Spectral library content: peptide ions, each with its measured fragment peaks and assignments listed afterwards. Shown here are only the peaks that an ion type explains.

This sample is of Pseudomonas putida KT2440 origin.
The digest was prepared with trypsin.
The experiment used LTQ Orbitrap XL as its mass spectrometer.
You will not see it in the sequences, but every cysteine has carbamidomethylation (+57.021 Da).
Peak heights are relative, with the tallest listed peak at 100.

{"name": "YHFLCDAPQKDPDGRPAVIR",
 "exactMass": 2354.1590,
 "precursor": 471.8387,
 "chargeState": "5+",
 "productMz": [175.119,226.118,284.195,301.127,384.745,448.197,469.239,483.604,483.938,490.784,555.363,561.281,612.349,676.374,836.331],
 "rel": [4,9,24,25,100,37,7,48,49,100,4,4,27,4,13],
 "label": ["y1+","internal-PQ","internal-AVI","b2+","y7++","b3+","internal-PQKD","y13+++","y13+++ isotope","y9++","y5+","b4+","y11++","y12++","b6+"]}
Confidence: 99%